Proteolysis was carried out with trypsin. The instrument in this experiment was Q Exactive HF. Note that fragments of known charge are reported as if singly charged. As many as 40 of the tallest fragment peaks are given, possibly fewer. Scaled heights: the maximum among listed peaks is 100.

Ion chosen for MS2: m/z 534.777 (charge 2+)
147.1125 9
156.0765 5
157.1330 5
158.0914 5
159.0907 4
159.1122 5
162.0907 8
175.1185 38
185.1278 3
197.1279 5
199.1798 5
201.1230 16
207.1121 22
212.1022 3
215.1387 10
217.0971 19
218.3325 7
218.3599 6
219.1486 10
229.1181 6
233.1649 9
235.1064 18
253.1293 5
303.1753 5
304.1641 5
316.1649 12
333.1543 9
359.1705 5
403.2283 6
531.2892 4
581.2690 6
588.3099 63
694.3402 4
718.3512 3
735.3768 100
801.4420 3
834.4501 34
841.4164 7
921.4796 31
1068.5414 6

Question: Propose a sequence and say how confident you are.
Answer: {"FSVFGQVER": 0.99}

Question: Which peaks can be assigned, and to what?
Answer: y1-NH3 at 158.09; y1 at 175.12; internal VE-CO at 201.12; a2 at 207.11; b2-H2O at 217.10; internal VE at 229.12; b2 at 235.11; y2 at 304.16; b3-H2O at 316.16; internal FGQ at 333.15; y3 at 403.23; y4 at 531.29; y5 at 588.31; y6-NH3 at 718.35; y6 at 735.38; y7 at 834.45; y8 at 921.48; p at 1068.54

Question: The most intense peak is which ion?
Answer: m/z 735.3768 = y6; the last 6 residues (FGQVER), charge 1+.